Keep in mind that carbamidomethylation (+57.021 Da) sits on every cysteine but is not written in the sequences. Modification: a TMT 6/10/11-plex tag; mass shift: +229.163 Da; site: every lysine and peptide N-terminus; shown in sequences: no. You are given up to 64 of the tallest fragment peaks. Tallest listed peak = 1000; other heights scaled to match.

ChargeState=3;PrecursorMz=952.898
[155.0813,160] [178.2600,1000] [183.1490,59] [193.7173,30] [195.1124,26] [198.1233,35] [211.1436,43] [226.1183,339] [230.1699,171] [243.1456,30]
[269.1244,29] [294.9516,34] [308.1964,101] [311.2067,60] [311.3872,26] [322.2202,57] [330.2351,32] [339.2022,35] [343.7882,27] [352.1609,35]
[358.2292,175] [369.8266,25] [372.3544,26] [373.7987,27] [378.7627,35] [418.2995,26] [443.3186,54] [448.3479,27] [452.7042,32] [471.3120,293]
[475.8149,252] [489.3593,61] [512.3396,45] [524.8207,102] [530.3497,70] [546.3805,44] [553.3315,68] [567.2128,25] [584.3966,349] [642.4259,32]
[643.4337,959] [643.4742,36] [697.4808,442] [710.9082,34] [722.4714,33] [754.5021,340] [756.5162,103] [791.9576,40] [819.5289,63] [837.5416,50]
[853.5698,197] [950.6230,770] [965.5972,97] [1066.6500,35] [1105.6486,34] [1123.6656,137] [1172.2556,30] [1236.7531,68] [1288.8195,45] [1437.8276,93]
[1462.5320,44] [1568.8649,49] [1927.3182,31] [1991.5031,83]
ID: QILLGPNTGLSGGMPGALPPLPGKI (almost certain, 99%)
PTMs: only the fixed ones
Molecular formula: C125[13C]8H224N30[15N]2O34S
Organism: Cricetulus griseus
Measured neutral mass: 2855.672 Da
Residues whose order the peaks leave open: P6-N7, S11-G13, P15-L18, K24-I25
Explained peaks:
489.3593 y2
546.3805 y3
643.4337 y4
322.2202 y4²⁺
756.5162 y5
378.7627 y5²⁺
853.5698 y6
950.6230 y7
475.8149 y7²⁺
1288.8195 y11
358.2292 b1
471.3120 b2
584.3966 b3
697.4808 b4
754.5021 b5
965.5972 b7
1066.6500 b8
1123.6656 b9
1236.7531 b10
1437.8276 b13
1568.8649 b14
1105.6486 b9-H2O
330.2351 a1
443.3186 a2
155.0813 int(GP)
183.1490 int(LP-CO)
195.1124 int(PP)
211.1436 int(LP)
226.1183 int(PGA)
269.1244 int(GPN)
308.1964 int(LPP)
339.2022 int(PGAL)
512.3396 int(PGK)
722.4714 int(PLPGK)
819.5289 int(PPLPGK)
230.1699 intact tag

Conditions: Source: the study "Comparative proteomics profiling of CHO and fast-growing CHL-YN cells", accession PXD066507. The material is from Cricetulus griseus. The sample: tmt channels: CHO-K1-IgG cells, CHL-YN-IgG cells, lung tissue (triplicates); fraction: 23. Proteolysis: trypsin. Spectra were acquired by HCD fragmentation; the instrument was Orbitrap Fusion Lumos.